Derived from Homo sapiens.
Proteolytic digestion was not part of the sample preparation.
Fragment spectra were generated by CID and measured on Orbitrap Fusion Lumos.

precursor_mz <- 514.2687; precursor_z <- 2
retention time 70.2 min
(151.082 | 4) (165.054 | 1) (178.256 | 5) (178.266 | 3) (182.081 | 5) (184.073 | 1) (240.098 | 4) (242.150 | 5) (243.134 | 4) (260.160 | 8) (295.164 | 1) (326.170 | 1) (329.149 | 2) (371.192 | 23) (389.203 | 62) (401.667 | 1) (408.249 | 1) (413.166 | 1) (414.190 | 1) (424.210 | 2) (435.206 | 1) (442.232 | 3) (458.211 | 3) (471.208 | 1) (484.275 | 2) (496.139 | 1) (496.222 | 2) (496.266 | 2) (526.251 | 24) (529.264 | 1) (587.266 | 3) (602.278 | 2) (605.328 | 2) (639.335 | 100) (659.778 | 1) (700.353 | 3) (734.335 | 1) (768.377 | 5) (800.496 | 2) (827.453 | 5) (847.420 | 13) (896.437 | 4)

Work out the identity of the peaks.
260.16 is y2 +QL | 389.20 is y3 +E | 827.45 is y7 | 413.17 is b4 | 526.25 is b5 +I | 639.34 is b6 +I | 768.38 is b7 +E | 896.44 is b8 +Q | 242.15 is y2-H2O | 243.13 is y2-NH3 | 371.19 is y3-H2O | 484.28 is y4-H2O | 326.17 is int(PDI)

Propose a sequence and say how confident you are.
1) AEPDIIEQL [very high]